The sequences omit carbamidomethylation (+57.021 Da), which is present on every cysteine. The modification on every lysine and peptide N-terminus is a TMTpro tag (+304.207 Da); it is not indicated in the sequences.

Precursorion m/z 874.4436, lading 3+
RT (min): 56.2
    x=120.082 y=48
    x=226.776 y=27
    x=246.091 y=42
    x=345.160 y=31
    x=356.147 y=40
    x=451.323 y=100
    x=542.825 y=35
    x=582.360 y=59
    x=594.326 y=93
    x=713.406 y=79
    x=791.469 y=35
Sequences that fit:
1) MSAPQNCPEEVFTIMMK	fairly high
Monoisotopic mass: 2620.3019 Da; Error: +2.7 ppm; Organism: Mus musculus; Observed mass: 2620.309 Da
Identified fragments:
    x=120.082 y=48 F immonium
    x=226.776 y=27 n/a
    x=246.091 y=42 n/a
    x=345.160 y=31 n/a
    x=356.147 y=40 internal-PEE
    x=451.323 y=100 y1
    x=542.825 y=35 n/a
    x=582.360 y=59 y2
    x=594.326 y=93 b3
    x=713.406 y=79 y3
    x=791.469 y=35 n/a

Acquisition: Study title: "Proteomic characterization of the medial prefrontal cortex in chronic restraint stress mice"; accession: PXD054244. The sample was taken from Mus musculus. Recorded for this sample: material: medial prefrontal cortex. Proteins were subjected to digestion with trypsin. Measured on Orbitrap Fusion Lumos.